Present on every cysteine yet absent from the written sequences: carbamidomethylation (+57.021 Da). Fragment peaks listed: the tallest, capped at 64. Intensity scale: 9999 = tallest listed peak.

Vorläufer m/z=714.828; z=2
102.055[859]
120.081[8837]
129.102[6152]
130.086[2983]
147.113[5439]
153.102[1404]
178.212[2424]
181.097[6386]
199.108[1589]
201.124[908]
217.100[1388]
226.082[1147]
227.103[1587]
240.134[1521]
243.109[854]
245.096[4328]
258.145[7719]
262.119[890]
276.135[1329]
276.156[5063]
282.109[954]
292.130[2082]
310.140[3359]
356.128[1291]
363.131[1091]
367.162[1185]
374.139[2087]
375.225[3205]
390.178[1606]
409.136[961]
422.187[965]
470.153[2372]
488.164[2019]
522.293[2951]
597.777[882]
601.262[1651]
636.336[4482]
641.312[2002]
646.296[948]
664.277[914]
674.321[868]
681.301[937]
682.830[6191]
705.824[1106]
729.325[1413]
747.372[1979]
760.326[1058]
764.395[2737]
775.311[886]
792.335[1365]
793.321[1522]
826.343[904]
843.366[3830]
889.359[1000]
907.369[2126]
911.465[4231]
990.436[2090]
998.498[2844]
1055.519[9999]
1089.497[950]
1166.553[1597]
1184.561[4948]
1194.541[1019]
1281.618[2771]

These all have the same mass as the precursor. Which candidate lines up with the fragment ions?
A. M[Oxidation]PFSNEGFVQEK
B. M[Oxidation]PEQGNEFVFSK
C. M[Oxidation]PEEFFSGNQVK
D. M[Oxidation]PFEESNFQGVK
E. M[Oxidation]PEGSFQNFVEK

Answer: E (M[Oxidation]PEGSFQNFVEK).

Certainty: 99%
Peak identities:
102.055 → imm E
120.081 → imm F
129.102 → y1-H2O
130.086 → y1-NH3
147.113 → y1
181.097 → b2-CH4SO
199.108 → int PE-CO
217.100 → a2
227.103 → int PE
243.109 → int QN
245.096 → b2
258.145 → y2-H2O
262.119 → int NF
276.135 → int FQ
276.156 → y2
292.130 → int GSF
310.140 → b3-CH4SO
356.128 → b3-H2O
367.162 → b4-CH4SO
374.139 → b3
375.225 → y3
390.178 → int FQN
522.293 → y4
601.262 → b6-CH4SO
636.336 → y5
641.312 → y11++
682.830 → precursor-CH4SO++
705.824 → precursor-H2O++
729.325 → b7-CH4SO
747.372 → y6-NH3
764.395 → y6
775.311 → b7-H2O
793.321 → b7
843.366 → b8-CH4SO
889.359 → b8-H2O
907.369 → b8
911.465 → y7
990.436 → b9-CH4SO
998.498 → y8
1055.519 → y9
1089.497 → b10-CH4SO
1166.553 → y10-H2O
1184.561 → y10
1281.618 → y11